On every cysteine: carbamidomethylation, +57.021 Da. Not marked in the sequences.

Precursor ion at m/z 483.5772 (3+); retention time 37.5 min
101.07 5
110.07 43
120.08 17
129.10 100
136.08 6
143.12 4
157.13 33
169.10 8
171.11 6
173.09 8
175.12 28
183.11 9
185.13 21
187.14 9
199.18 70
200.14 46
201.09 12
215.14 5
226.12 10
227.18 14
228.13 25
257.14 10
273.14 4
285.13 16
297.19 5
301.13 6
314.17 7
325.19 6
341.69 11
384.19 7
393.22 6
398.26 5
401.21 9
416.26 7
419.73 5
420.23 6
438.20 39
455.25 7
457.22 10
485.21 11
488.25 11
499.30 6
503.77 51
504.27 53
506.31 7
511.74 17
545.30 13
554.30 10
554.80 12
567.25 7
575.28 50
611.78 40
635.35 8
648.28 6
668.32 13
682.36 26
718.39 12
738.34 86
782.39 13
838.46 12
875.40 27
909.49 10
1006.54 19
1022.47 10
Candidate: LLAEFHYSSPER, probability 99%
PTMs: none; Formula: C66H97N17O20; Mass error: +0.1 ppm; Cleavages seen: 9 of 11; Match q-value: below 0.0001; Protein: APH/ChoK family kinase (RAM_06295, A0A9R0NSG1); Location: 273-284; Organism: Amycolatopsis mediterranei; Neutral mass: 1447.710 Da; Stretches of unproven order: A3-E4, P10-E11
Annotated peaks: immonium H 110.07, immonium F 120.08, immonium Y 136.08, int. LA-CO 157.13, int. AE-CO 173.09, y1 175.12, int. LA 185.13, a2 199.18, int. AE 201.09, b2 227.18, int. FH-CO 257.14, int. HY-CO 273.14, int. FH 285.13, int. HY 301.13, int. LAE 314.17, y3-NH3 384.19, y3 401.21, y7++ 438.20, int. AEFH 485.21, y4 488.25, y8++ 511.74, y9-H2O++ 567.25, y5 575.28, y10++ 611.78, y11++ 668.32, y6 738.34, y7 875.40, y8 1022.47

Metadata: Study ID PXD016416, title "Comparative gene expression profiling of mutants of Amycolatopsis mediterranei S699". The sample comes from Amycolatopsis mediterranei S699. Conditions of this sample: material: cells. Peptides were produced with trypsin as the protease. The experiment used Q Exactive as its mass spectrometer.